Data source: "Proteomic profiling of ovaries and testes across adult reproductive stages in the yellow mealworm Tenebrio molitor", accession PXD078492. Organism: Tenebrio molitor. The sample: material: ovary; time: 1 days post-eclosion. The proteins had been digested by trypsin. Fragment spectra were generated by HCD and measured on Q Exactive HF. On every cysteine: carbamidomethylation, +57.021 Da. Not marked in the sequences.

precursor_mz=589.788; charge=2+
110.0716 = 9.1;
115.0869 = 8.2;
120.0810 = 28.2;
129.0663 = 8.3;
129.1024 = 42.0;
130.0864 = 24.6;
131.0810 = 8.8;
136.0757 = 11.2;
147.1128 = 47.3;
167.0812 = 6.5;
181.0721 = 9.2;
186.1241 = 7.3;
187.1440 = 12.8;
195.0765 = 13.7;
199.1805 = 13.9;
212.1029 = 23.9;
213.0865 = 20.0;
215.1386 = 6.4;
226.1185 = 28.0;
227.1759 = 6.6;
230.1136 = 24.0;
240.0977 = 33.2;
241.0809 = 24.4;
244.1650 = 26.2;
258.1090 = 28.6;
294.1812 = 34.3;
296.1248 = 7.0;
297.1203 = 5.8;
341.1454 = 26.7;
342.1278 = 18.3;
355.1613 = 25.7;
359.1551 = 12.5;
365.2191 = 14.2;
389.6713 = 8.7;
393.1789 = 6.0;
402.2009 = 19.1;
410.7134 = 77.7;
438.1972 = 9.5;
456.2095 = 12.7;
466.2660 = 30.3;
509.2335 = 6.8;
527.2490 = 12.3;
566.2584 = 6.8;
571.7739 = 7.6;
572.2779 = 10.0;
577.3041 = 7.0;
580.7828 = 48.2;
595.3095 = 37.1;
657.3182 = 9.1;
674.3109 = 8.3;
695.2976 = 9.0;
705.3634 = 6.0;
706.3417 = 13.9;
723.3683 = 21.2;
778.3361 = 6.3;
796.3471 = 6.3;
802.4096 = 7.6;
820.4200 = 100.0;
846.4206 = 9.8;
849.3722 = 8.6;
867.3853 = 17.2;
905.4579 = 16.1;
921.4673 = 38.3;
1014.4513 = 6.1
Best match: QETPQETAFK
Confidence: 0.99
Modified residues: none; Formula: C51H79N13O19; Intensity explained: 76%; Bond coverage: 8 of 9; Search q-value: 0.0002; Source protein: Uncharacterized protein (GEV33_014341, A0A8J6L1V6); Neutral mass: 1177.561 Da
Fragment ions:
imm(F): 120.0810
y1-18: 129.1024
y1-17: 130.0864
y1: 147.1128
PQ internal: 226.1185
a2: 230.1136
b2-18: 240.0977
b2-17: 241.0809
b2: 258.1090
y2: 294.1812
b3-18: 341.1454
b3-17: 342.1278
PQE internal: 355.1613
b3: 359.1551
y3: 365.2191
y7-17^2: 402.2009
y7^2: 410.7134
b4-18: 438.1972
b4: 456.2095
y4: 466.2660
PQETA internal: 527.2490
b5-18: 566.2584
y5-18: 577.3041
parent-18^2: 580.7828
y5: 595.3095
PQETAF internal: 674.3109
b6-18: 695.2976
y6-18: 705.3634
y6-17: 706.3417
y6: 723.3683
b7-18: 796.3471
y7-18: 802.4096
y7: 820.4200
b8-18: 867.3853
y8: 921.4673
b9-18: 1014.4513